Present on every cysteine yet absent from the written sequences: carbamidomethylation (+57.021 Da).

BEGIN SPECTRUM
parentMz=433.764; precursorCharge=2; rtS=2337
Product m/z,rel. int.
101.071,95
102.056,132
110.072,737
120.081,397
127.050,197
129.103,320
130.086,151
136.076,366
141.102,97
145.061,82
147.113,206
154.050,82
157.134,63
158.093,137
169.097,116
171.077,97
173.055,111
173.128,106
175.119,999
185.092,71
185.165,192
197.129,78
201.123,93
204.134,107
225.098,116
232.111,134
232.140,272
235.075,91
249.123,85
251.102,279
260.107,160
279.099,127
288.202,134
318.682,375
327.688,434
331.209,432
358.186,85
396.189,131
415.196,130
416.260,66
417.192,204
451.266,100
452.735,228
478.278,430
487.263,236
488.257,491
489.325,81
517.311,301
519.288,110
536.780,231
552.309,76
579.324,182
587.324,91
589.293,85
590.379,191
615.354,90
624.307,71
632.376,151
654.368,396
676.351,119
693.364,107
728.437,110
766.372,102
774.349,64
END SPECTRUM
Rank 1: HLVTQLR - probable, 90%
Molecular formula: C38H67N13O10 | Monoisotopic mass: 865.5134 Da | Cleavages seen: 4 of 6 | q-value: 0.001 | Protein's organism: Candida albicans | Precursor neutral mass: 865.513 Da | Residues the ladder does not order: H1-V3
Fragment matches: Q immonium 101.071, H immonium 110.072, y1-NH3 158.093, y1 175.119, y2 288.202, y3 416.260, b4 451.266, y4 517.311, b5 579.324

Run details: The proteins were cleaved with trypsin. The data were collected using HCD fragmentation.